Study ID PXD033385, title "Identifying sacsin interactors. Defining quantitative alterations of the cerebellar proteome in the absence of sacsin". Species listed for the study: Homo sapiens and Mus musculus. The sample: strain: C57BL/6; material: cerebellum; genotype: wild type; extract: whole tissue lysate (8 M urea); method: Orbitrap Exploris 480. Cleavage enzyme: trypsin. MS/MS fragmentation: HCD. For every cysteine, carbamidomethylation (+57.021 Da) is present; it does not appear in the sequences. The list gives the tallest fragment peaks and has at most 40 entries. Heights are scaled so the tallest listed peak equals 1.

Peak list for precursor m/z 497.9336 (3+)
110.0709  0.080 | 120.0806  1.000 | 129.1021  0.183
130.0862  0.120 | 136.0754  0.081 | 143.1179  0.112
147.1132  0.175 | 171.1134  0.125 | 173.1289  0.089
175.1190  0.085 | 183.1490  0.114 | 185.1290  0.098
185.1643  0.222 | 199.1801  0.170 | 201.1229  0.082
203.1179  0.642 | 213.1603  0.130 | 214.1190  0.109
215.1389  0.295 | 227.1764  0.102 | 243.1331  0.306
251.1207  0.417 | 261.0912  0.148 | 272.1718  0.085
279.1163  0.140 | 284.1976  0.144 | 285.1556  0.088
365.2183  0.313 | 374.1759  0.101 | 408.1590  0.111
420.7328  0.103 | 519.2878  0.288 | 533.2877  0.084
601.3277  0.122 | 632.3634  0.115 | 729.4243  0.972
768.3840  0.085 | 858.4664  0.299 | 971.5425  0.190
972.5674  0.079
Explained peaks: y1 at 147.11, y4 at 519.29, y5 at 632.36, y6 at 729.42, y6++ at 365.22, y7 at 858.47, y8 at 971.54, b2 at 279.12, b3 at 408.16, y1-H2O at 129.10, y1-NH3 at 130.09, y7-H2O++ at 420.73, a2 at 251.12, LS-CO internal at 173.13, LL-CO internal at 199.18, LS internal at 201.12, EL-CO internal at 215.14, LL internal at 227.18, EL internal at 243.13, ME internal at 261.09, MEL internal at 374.18, Imm-F at 120.08
Putative peptide: FMELLEPLSERK - 99%
Chemical formula: C67H110N16O20S; Precursor mass error: -0.9 ppm; Matched intensity: 70%; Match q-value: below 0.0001; Protein: Spectrin beta chain, non-erythrocytic 1 (Sptbn1, Q62261); Residues the ladder does not order: F1-M2, S9-R11